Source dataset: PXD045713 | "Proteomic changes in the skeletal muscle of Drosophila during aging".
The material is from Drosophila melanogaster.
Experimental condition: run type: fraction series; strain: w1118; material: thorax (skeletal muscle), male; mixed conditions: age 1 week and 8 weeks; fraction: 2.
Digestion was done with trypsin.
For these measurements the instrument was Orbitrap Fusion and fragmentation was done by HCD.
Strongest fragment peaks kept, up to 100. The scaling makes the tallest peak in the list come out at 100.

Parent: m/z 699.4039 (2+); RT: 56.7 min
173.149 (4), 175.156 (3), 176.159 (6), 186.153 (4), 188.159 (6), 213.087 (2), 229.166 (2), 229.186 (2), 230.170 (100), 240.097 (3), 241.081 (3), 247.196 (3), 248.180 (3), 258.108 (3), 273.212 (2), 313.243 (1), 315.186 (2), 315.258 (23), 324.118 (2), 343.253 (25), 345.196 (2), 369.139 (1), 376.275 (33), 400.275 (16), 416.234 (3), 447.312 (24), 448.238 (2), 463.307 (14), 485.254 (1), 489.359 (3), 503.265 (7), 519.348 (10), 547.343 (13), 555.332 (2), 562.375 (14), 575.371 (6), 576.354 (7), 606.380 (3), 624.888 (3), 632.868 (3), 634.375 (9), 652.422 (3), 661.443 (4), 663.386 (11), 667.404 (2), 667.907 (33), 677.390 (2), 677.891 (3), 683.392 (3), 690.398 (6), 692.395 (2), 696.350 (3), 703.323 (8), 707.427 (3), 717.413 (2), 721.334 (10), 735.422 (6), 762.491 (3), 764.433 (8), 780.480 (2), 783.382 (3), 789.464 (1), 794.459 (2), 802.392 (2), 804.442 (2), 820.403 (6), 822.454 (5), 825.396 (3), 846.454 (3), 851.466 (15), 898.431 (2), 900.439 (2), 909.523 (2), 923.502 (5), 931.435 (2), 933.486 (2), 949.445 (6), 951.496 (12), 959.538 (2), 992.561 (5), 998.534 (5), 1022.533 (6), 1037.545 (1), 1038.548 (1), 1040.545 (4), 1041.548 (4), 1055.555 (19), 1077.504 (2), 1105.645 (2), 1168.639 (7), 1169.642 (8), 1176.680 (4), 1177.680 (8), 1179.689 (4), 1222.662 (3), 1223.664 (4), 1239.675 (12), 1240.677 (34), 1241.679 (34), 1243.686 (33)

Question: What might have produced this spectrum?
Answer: (tmt)-LGFSTSEAK(tmt)
P(correct): 0.99
Not ruled out: -

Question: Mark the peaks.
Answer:
y1 +K(tmt): 376.275
y2 +A: 447.312
y3 +E: 576.354
y4 +S: 663.386
y5 +T: 764.433
y6 +S: 851.466
y7 +F: 998.534
y8 +G: 1055.555
b1 +(tmt)-L: 343.253
b2 +G: 400.275
b3 +F: 547.343
b4 +S: 634.375
b5 +T: 735.422
b6 +S: 822.454
b7 +E: 951.496
b8 +A: 1022.533
y8-H2O: 1037.545
b5-H2O: 717.413
b6-H2O: 804.442
b7-H2O: 933.486
a1: 315.258
a3: 519.348
a4: 606.380
a5: 707.427
a6: 794.459
a7: 923.502
p-H2O^2+: 690.398
cleaved tag: 230.170
y8-H2O isotope: 1038.548

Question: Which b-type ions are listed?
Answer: b1, b2, b3, b4, b5, b6, b7 and b8.